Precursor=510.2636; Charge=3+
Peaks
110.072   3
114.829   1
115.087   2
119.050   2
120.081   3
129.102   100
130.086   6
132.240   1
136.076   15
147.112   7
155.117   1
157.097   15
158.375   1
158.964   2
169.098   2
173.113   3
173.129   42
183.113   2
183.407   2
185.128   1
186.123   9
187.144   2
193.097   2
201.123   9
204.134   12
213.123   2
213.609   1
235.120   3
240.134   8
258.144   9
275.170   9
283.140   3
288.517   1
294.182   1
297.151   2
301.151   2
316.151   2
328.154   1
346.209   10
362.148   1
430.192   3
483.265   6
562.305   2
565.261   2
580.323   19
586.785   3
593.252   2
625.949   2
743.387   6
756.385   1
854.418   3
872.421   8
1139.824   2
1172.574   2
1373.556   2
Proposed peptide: GVTVDGKEYPHAAGK (prob. 99%)
Formula: C67H105N19O22
Theoretical neutral mass: 1527.7682 Da
Explained intensity: 86%
Bond coverage: 11 of 14
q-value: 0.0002
From protein: Elongation factor 1-gamma (BJF96_g5925, A0A2J8CL00)
Location: 390-404
Protein's organism: Verticillium dahliae
Neutral mass: 1527.769 Da
Order taken from the database: G1-V2, D5-K7
Assignments:
y1: 147.112
y2: 204.134
y3: 275.170
y4: 346.209
y5: 483.265
y6: 580.323
y7: 743.387
y8: 872.421
y11: 1172.574
y11++: 586.785
b2: 157.097
b3: 258.144
y1-NH3: 130.086
y2-H2O: 186.123
y8-H2O: 854.418
b3-H2O: 240.134
a2: 129.102
internal-VT-CO: 173.129
internal-VT-H2O: 183.113
internal-VT: 201.123
internal-PH: 235.120
internal-DGK: 301.151
internal-TVD: 316.151
internal-DGKE: 430.192
immonium H: 110.072
immonium Y: 136.076

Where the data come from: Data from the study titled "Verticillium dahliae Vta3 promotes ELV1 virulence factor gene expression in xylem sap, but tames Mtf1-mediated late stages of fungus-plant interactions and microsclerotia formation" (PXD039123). Organism(s): Verticillium dahliae JR2. Peptides were generated by digestion with trypsin. Source instrument: Q Exactive HF. Processing: isotope clusters collapsed and converted to charge 1; other peaks left as measured.